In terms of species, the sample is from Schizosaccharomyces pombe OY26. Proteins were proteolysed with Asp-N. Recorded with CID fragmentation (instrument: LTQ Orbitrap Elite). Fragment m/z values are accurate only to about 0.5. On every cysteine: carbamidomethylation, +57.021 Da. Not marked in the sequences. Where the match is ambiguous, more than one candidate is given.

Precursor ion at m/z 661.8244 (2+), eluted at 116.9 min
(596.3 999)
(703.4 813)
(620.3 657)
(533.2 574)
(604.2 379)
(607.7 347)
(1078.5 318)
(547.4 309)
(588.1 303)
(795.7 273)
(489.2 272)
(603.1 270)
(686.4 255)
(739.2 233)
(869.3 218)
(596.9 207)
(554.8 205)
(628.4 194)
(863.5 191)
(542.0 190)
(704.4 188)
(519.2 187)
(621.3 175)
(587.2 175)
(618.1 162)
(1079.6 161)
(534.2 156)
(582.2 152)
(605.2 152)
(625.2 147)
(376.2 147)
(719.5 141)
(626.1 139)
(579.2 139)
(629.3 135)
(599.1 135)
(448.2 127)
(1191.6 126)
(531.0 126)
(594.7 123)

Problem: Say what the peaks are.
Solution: y5 (620.3), y6 +V (719.5), b3 +DFL (376.2), b5 +NN (604.2), b6 +V (703.4), b7 +C (863.5), b9 +TN (1078.5), b10 +I (1191.6), b5-17 (587.2), b6-17 (686.4), b5 isotope (605.2), y5 isotope (621.3), b6 isotope (704.4), b9 isotope (1079.6)

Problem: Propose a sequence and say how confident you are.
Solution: DFLNNVCTNII
Match probability: 99%

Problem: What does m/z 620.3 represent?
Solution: m/z 620.3: y5, the last 5 residues (CTNII), charge 1+.

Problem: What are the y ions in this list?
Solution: y5 and y6.

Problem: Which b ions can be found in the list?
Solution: b3, b5, b6, b7, b9 and b10.

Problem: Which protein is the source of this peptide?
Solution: Uncharacterized ABC transporter ATP-binding protein C16H5.08c (SPBC16H5.08c, O42943), residues 278 to 288.